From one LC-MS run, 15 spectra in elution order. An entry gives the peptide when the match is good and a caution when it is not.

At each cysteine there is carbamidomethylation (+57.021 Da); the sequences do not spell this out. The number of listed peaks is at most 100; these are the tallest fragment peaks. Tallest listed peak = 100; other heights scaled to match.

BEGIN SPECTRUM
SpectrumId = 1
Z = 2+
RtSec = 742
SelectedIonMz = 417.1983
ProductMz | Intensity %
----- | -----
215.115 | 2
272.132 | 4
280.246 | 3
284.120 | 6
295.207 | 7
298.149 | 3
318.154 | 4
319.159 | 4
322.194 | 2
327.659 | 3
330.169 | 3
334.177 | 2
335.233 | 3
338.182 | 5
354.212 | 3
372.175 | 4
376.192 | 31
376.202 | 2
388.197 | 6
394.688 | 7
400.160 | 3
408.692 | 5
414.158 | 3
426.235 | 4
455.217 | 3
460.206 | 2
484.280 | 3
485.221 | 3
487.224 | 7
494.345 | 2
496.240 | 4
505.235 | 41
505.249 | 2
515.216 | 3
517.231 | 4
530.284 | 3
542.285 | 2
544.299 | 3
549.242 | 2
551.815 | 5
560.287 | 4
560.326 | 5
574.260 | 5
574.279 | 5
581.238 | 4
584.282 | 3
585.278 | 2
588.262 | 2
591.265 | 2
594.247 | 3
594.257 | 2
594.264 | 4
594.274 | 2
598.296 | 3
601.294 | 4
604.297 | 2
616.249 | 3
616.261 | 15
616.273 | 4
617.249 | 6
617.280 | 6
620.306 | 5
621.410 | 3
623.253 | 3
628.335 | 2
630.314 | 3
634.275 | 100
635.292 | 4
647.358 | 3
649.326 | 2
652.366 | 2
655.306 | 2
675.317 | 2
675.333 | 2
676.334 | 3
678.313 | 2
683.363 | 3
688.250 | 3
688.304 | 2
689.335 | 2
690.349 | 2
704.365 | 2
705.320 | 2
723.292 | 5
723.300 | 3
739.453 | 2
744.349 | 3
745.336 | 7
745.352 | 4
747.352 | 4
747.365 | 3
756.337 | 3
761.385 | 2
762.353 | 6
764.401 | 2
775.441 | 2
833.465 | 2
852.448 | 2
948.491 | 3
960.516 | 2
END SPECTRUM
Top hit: ASTDHFR
ID confidence: about even
Labelled peaks:
mz,ion
322.19,y(2)
408.69,p-17(2+)
574.28,y(4)
675.32,y(5)
744.35,y(6)-18
745.34,y(6)-17
762.35,y(6)

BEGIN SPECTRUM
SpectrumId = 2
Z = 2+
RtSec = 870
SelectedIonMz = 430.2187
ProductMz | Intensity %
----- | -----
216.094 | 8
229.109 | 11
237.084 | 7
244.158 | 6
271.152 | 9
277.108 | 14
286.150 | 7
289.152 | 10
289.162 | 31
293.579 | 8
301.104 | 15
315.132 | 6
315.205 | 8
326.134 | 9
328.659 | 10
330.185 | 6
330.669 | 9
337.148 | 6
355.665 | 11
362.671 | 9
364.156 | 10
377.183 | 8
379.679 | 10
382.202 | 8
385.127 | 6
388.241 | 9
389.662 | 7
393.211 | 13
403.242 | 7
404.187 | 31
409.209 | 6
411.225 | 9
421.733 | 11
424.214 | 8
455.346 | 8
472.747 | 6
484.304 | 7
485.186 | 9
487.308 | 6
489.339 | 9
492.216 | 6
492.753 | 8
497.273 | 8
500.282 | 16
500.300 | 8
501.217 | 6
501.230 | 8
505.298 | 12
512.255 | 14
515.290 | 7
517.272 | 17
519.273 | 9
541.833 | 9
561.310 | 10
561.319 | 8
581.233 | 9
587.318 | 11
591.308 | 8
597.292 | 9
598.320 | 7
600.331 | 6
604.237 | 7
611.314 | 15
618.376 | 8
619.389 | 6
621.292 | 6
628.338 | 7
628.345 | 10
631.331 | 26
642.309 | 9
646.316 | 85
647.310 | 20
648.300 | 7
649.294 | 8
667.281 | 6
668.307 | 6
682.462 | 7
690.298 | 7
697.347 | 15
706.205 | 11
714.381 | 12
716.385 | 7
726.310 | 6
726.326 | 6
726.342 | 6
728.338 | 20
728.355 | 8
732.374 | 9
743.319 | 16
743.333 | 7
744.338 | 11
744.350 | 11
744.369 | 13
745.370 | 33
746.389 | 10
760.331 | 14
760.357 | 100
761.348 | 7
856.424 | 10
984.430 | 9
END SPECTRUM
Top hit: VNEIDNR
ID confidence: highly likely
Labelled peaks:
mz,ion
271.15,y(2)-18
289.16,y(2)
326.13,b(3)-17
404.19,y(3)
517.27,y(4)
646.32,y(5)
743.33,y(6)-17
760.36,y(6)

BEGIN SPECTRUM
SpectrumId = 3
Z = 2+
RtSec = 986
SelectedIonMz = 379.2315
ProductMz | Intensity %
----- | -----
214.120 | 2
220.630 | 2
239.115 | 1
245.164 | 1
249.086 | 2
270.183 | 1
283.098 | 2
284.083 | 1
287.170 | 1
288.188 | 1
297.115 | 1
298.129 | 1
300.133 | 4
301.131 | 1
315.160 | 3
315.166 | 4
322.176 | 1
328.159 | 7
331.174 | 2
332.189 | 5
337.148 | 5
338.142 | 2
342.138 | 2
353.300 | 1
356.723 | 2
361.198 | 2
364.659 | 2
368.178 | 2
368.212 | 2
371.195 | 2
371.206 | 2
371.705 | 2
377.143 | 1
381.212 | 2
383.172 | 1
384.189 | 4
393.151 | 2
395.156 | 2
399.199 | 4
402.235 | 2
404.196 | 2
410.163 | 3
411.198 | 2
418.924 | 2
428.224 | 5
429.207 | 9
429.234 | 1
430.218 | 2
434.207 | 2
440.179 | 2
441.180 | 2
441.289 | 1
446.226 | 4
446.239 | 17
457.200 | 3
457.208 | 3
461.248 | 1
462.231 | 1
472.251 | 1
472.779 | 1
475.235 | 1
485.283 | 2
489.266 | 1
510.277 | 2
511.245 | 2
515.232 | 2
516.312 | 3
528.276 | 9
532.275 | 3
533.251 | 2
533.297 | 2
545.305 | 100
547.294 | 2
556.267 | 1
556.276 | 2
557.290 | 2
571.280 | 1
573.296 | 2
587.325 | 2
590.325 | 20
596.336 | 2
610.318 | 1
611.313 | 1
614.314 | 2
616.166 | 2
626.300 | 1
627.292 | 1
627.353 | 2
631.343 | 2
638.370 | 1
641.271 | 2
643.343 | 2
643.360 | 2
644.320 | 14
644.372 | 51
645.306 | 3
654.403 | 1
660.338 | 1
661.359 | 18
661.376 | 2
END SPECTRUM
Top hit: LVVNNAK
ID confidence: more likely than not
Labelled peaks:
mz,ion
214.12,internal VN
300.13,internal NNA
315.17,y(3)-17
328.16,internal VNN
332.19,y(3)
399.20,internal VNNA
428.22,y(4)-18
429.21,y(4)-17
446.24,y(4)
528.28,y(5)-17
545.31,y(5)
627.35,y(6)-17
644.37,y(6)

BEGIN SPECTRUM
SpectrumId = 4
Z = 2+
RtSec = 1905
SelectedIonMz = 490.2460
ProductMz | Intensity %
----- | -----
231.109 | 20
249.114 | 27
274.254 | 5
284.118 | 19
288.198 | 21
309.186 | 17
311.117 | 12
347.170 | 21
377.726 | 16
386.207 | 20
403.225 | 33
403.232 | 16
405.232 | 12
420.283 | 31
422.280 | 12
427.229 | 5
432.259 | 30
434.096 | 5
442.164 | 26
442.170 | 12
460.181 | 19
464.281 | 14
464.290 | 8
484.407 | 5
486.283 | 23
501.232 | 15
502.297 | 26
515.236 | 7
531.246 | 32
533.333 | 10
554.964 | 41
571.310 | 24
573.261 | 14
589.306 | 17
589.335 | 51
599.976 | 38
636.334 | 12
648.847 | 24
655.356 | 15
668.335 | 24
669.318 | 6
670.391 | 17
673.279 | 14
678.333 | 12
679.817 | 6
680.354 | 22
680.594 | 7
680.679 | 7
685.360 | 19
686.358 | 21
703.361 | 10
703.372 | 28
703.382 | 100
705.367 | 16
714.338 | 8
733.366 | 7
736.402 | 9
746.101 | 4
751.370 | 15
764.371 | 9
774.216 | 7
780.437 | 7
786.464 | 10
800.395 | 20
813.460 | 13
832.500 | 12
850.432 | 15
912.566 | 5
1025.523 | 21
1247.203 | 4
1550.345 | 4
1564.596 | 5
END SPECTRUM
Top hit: EFNSVDLR
ID confidence: highly likely
Labelled peaks:
mz,ion
288.20,y(2)
386.21,y(3)-17
403.23,y(3)
460.18,b(4)-18
502.30,y(4)
571.31,y(5)-18
589.34,y(5)
685.36,y(6)-18
686.36,y(6)-17
703.37,y(6)
850.43,y(7)

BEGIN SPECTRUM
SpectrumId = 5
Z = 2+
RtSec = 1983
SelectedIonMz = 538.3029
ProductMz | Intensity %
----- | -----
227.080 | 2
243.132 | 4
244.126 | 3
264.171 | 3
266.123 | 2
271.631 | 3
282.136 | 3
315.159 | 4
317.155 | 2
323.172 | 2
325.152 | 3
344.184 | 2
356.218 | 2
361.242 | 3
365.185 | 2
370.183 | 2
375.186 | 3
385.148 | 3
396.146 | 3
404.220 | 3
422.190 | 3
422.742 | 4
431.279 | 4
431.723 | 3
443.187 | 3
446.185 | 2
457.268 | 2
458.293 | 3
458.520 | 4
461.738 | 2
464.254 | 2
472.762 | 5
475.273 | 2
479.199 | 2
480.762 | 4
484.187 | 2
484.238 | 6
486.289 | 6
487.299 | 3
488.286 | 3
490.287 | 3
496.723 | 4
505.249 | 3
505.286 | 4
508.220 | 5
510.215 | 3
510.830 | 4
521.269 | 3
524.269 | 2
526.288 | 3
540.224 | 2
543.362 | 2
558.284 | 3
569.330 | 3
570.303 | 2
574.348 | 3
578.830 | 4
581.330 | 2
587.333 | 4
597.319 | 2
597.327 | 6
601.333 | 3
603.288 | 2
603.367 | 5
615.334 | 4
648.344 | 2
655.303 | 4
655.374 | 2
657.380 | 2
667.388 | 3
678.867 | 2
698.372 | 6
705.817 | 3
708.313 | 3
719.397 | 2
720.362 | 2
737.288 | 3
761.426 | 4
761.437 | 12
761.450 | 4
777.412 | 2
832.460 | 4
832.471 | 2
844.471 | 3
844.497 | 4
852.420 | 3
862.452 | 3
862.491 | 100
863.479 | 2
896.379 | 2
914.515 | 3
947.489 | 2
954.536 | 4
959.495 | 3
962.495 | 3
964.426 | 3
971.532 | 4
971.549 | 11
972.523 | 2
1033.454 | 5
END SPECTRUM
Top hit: NVTGTLELTK
ID confidence: more likely than not
Labelled peaks:
mz,ion
356.22,internal LEL
361.24,y(3)
422.74,y(8)-18(2+)
472.76,y(9)-17(2+)
490.29,y(4)
603.37,y(5)
761.44,y(7)
844.47,y(8)-18
862.49,y(8)

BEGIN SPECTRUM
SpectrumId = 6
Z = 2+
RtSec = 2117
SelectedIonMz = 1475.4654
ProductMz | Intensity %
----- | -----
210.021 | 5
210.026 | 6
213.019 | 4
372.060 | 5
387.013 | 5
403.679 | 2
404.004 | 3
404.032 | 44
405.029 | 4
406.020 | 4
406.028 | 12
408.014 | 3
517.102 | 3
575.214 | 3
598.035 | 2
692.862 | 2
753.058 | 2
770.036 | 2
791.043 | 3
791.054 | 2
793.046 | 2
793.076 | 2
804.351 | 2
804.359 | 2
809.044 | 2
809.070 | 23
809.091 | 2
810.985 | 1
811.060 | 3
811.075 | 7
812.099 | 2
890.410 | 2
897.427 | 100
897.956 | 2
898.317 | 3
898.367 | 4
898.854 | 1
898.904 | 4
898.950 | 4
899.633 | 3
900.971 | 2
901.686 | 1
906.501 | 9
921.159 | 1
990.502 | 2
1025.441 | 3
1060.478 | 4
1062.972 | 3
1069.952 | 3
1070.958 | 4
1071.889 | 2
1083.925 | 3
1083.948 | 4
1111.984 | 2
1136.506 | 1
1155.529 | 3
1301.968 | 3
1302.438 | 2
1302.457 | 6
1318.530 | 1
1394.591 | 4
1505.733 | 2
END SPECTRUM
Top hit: unidentified

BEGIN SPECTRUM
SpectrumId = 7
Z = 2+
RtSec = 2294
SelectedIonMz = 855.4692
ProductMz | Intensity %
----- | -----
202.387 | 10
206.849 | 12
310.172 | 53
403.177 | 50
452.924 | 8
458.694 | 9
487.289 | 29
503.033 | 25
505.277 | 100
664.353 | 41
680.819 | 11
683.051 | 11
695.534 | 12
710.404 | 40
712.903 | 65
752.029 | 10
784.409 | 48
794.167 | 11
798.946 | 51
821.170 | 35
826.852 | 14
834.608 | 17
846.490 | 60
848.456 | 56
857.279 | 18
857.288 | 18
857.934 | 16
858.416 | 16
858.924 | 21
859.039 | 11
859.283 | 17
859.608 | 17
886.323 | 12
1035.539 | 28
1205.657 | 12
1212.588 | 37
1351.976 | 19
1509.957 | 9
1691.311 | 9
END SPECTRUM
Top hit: no reliable match

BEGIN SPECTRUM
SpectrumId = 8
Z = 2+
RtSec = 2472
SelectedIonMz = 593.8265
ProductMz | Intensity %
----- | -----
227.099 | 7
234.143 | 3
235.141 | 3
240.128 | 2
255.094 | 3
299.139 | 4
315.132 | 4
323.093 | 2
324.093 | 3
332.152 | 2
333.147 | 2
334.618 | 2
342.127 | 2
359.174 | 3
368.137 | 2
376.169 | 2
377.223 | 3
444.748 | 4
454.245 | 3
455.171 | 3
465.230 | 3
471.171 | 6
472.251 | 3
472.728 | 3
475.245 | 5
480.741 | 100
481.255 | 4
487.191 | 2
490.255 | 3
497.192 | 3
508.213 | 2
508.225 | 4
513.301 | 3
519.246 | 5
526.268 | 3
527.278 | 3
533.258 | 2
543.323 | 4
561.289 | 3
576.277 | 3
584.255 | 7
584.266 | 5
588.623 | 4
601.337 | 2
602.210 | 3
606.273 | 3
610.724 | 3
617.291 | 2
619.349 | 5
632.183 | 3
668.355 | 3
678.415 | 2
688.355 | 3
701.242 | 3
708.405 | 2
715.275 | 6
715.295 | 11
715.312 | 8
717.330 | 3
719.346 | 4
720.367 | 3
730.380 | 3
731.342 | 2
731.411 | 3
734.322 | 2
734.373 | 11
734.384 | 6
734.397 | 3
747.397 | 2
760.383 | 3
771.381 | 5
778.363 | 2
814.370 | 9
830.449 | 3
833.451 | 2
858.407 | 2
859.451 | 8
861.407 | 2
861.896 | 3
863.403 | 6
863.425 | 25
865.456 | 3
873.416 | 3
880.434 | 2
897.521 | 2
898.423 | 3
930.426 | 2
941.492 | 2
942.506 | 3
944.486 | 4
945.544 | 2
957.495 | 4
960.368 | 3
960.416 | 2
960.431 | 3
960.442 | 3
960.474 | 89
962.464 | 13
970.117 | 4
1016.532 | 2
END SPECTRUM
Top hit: LIPEDEIMVK
ID confidence: more likely than not
Labelled peaks:
mz,ion
377.22,y(3)
471.17,internal PEDE
480.74,y(8)(2+)
584.26,internal PEDEI
601.34,y(5)-18
619.35,y(5)
715.30,internal PEDEIM
734.37,y(6)
863.43,y(7)
960.47,y(8)

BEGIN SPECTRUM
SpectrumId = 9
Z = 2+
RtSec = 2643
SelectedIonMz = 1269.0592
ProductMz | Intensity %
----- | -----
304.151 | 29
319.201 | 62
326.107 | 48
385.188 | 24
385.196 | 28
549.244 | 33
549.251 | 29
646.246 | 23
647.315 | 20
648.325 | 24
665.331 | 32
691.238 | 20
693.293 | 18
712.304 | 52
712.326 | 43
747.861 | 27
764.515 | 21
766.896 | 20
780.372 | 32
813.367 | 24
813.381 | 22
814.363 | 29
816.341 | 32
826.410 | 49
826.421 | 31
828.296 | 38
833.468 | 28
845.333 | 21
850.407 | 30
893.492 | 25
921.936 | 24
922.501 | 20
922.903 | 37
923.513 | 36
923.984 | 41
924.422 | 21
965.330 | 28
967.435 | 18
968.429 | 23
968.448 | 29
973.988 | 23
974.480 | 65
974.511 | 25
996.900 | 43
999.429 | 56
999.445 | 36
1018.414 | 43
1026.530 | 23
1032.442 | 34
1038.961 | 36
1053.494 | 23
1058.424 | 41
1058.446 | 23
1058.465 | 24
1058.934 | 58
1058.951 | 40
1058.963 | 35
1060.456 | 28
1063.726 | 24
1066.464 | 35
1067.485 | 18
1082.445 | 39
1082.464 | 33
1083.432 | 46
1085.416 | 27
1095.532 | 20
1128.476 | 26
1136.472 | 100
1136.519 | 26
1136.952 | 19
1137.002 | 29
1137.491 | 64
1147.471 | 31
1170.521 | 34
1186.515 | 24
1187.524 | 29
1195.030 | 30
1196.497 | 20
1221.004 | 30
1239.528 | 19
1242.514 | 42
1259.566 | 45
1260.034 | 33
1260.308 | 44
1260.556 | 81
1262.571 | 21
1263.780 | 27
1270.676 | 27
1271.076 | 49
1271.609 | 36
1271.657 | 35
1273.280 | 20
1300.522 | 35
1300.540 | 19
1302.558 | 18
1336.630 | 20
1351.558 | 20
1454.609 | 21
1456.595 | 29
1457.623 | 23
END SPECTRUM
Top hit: unassigned

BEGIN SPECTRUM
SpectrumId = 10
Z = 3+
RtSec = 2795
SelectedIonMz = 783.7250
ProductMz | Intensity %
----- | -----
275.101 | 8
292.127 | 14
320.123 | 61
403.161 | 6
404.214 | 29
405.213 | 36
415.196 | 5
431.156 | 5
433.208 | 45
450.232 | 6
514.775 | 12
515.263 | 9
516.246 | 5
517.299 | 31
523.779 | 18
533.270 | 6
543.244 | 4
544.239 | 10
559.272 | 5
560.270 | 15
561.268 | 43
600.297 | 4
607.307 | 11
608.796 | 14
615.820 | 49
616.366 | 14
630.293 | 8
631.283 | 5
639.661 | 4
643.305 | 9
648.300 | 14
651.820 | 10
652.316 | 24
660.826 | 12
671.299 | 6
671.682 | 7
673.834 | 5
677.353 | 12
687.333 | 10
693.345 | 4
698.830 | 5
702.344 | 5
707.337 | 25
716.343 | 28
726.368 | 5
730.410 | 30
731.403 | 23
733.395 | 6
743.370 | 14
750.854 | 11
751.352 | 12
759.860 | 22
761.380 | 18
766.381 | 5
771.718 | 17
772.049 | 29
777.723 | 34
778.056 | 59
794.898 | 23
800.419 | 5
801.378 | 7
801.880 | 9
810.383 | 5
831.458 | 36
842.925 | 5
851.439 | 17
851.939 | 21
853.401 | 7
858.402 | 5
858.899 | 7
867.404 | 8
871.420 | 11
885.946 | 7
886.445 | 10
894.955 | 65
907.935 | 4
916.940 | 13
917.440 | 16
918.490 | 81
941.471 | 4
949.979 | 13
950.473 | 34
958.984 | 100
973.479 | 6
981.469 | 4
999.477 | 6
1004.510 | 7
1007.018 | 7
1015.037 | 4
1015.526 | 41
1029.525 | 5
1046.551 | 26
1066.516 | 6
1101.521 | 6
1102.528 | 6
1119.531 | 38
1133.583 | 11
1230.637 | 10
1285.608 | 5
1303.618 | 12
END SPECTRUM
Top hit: not identified
A peptide near this m/z would explain some peaks: NGFIQSLKDDPSQSTNVLGEAK [z=3] - y(4) 404.21, y(5) 517.30, y(6) 616.37, y(7) 730.41, y(8) 831.46, y(9) 918.49, y(10) 1046.55, y(11) 1133.58, y(12) 1230.64

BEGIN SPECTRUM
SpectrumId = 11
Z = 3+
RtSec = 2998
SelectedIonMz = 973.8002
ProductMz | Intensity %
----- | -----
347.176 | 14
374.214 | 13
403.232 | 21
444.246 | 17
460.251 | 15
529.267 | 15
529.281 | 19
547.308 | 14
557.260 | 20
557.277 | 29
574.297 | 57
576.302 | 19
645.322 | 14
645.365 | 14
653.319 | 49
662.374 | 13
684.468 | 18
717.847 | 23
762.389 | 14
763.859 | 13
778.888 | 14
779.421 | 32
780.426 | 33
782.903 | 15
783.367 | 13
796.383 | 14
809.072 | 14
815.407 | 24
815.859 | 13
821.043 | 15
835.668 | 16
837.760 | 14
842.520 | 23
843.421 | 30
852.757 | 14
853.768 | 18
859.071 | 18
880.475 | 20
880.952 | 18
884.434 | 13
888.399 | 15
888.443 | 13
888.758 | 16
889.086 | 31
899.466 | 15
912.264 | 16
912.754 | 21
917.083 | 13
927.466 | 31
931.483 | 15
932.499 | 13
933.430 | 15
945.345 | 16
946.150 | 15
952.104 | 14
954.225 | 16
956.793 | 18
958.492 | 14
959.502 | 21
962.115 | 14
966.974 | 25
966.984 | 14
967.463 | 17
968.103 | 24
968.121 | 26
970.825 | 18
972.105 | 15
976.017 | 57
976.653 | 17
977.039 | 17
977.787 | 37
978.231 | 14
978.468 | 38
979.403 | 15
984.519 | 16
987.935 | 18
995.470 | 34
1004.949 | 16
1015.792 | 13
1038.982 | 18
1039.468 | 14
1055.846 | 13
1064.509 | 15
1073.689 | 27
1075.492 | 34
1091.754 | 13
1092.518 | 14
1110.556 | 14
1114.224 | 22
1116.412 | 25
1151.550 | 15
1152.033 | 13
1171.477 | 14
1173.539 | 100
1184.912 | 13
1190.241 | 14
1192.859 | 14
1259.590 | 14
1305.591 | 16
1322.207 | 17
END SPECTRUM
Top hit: AIAFGNPTASPVCTDIMAVCQRDPEAK
ID confidence: about even
Labelled peaks:
mz,ion
403.23,b(4)
444.25,y(4)
460.25,b(5)
557.28,b(6)-17
574.30,b(6)
843.42,b(9)
888.40,y(15)-18(2+)
968.12,p-17(3+)
995.47,y(17)(2+)
1038.98,y(18)(2+)
1173.54,y(21)(2+)

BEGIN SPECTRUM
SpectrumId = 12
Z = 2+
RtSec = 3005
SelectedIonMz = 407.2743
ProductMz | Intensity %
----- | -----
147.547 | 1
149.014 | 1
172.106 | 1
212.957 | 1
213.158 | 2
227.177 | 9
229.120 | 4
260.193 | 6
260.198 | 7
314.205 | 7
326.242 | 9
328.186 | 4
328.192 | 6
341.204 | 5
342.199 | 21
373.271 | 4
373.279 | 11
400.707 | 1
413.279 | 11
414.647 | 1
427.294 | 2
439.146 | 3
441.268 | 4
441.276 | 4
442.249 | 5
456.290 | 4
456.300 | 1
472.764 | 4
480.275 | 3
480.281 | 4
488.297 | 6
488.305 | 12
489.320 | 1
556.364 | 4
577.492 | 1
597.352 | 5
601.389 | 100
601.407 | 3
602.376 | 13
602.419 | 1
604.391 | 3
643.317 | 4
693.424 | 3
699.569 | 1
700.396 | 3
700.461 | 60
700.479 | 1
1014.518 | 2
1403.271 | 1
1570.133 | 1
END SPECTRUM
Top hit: LVLDILK
ID confidence: highly likely
Labelled peaks:
mz,ion
213.16,b(2)
227.18,internal IL
260.20,y(2)
326.24,b(3)
328.19,internal VLD
342.20,internal LDI
373.28,y(3)
441.27,b(4)
488.31,y(4)
601.39,y(5)
700.46,y(6)

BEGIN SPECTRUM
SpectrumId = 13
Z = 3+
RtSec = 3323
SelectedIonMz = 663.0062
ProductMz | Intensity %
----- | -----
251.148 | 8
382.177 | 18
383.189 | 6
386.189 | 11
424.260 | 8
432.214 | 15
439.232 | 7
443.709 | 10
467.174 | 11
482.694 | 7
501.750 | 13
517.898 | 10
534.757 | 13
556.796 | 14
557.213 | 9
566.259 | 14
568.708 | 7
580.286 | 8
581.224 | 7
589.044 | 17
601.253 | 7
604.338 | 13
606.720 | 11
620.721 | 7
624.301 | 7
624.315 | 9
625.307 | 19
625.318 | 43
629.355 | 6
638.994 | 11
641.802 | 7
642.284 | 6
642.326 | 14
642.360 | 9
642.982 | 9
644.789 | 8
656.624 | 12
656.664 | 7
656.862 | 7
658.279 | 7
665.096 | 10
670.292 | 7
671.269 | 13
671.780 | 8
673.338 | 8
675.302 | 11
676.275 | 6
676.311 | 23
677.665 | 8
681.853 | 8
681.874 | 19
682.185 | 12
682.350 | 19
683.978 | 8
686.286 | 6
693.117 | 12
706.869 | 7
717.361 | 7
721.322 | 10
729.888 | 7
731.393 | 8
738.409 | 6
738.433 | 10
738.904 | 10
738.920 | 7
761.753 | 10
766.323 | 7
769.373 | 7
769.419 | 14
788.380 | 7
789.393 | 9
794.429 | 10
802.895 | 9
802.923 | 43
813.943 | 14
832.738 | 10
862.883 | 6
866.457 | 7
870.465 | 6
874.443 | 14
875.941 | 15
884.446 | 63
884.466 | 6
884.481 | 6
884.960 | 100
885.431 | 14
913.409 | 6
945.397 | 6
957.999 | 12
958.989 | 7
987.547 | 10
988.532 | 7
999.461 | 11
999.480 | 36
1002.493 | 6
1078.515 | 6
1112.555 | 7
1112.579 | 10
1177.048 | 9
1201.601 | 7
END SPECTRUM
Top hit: no confident match

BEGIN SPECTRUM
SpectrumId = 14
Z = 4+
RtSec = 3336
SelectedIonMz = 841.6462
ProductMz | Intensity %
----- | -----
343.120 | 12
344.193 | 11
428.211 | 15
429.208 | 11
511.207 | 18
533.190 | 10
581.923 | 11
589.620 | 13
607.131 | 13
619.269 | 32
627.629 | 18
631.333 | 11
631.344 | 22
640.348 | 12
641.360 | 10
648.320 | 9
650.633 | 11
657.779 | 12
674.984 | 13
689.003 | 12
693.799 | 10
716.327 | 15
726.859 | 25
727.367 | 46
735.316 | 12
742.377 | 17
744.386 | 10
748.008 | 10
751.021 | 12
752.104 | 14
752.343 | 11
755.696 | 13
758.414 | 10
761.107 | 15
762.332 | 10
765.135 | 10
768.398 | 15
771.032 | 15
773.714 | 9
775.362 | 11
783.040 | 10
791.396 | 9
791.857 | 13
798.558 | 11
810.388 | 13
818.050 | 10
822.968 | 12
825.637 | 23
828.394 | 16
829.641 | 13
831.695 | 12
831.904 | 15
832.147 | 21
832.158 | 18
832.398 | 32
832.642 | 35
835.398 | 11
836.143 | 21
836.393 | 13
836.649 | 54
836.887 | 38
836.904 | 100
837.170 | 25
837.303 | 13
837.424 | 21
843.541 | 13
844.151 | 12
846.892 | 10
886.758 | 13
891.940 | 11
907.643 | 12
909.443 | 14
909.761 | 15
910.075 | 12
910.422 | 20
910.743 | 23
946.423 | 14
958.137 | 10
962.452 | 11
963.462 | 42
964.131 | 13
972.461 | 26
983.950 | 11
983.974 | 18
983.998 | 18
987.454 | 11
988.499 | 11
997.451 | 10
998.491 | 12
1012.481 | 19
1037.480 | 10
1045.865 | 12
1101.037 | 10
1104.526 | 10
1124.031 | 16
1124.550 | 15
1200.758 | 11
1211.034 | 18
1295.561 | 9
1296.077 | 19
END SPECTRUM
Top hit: unknown

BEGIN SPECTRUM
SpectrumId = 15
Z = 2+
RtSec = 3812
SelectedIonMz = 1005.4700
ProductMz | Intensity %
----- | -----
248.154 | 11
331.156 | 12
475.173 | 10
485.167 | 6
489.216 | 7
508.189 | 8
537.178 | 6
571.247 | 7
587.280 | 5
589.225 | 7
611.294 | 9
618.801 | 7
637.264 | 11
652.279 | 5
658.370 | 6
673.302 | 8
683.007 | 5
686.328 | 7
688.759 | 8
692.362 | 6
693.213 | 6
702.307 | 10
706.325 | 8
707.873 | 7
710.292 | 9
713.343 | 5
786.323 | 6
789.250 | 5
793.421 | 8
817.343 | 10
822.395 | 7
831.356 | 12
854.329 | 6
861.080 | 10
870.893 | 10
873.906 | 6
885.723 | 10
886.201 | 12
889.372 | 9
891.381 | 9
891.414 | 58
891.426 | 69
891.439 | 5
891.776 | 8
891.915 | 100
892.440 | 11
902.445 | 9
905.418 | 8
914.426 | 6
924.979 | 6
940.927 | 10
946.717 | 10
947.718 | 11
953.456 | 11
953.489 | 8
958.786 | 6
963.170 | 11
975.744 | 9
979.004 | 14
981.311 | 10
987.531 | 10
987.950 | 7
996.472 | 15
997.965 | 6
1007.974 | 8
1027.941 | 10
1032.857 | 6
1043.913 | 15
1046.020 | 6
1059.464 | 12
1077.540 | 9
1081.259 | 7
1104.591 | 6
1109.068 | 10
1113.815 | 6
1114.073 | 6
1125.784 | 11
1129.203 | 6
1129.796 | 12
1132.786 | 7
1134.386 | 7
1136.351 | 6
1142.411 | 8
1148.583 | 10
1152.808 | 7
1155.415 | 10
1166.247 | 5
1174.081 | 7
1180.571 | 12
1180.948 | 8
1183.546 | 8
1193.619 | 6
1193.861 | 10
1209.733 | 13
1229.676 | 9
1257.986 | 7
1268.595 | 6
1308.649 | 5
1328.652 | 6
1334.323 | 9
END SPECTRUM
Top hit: DIPFNDDIEGTVDSIMTK
ID confidence: about even
Labelled peaks:
mz,ion
587.28,b(5)
702.31,b(6)
793.42,y(7)
817.34,b(7)
891.41,y(16)(2+)
996.47,p-18(2+)
1059.46,b(9)
1193.62,y(11)
1308.65,y(12)

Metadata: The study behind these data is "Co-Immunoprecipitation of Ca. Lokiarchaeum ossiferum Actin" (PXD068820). This one is from Candidatus Lokiarchaeum ossiferum. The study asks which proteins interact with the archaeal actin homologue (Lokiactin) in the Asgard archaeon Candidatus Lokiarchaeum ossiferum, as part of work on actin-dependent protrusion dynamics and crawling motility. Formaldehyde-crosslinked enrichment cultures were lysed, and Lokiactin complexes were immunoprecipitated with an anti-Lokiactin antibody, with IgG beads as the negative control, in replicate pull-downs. Experimental condition: material: formaldehyde-crosslinked cell lysate; treatment: anti-Lokiactin antibody pull-down; extract: immunoprecipitation, on-bead digest. The peptides come from proteins digested with trypsin. Acquisition was done on timsTOF HT.